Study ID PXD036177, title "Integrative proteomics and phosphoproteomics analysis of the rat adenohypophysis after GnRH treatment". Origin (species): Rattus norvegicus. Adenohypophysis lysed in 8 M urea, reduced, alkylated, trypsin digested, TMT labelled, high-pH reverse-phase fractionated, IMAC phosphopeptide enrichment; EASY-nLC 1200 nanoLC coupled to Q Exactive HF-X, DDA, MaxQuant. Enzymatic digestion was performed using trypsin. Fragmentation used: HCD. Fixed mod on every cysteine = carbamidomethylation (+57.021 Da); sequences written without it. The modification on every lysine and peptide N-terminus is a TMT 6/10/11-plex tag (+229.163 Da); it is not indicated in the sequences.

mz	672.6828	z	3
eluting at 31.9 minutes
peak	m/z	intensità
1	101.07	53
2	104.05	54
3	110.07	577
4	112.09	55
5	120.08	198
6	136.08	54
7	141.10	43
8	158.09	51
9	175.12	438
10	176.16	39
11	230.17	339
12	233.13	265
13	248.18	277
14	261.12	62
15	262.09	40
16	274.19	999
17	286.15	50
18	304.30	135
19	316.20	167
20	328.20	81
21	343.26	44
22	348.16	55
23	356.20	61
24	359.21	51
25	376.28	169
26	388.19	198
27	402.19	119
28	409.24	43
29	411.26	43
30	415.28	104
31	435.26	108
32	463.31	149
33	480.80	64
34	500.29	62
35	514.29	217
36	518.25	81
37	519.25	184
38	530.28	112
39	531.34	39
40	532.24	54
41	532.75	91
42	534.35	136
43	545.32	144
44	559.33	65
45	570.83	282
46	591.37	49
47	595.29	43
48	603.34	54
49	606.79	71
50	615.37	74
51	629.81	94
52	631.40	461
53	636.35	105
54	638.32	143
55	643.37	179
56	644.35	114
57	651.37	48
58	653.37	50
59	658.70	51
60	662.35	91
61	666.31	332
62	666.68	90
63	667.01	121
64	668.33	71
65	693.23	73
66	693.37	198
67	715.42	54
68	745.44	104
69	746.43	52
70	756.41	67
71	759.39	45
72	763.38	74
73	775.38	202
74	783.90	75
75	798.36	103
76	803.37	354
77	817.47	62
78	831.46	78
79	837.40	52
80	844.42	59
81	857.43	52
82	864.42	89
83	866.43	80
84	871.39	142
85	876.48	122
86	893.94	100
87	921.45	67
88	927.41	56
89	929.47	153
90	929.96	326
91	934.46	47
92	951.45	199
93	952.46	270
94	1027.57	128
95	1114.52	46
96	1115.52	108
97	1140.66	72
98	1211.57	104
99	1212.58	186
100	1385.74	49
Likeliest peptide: LKEMEESCTFQR
Assignment confidence: 99%
Chemical formula: C80[13C]8H144N20[15N]2O27S2 | Theoretical neutral mass: 2015.0222 Da | Precursor error: +2.2 ppm | Explained intensity: 20% | Cleavages seen: 9 of 11 | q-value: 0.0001
Fragment annotation: 101.07: imm Q | 104.05: imm M | 112.09: imm R-NH3 | 120.08: imm F | 158.09: y1-NH3 | 175.12: y1 | 230.17: cleaved tag | 286.15: y2-NH3 | 343.26: b1 | 415.28: b3²⁺ | 480.80: b4²⁺ | 545.32: b5²⁺ | 644.35: b7-H2O²⁺ | 653.37: b7²⁺ | 666.68: parent-H2O³⁺ | 667.01: parent-NH3³⁺ | 775.38: b9-NH3²⁺ | 783.90: b9²⁺ | 798.36: y6 | 837.40: y11²⁺ | 857.43: b10²⁺ | 921.45: b11²⁺ | 927.41: y7
Probable second peptide in the scan: ECFHPYSTCITDVR (3+, m/z 671.99): 274.19: y2 | 519.25: b2 | 666.31: b3 | 763.38: y6 | 803.37: b4 | 864.42: y7 | 951.45: y8 | 1114.52: y9 | 1211.57: y10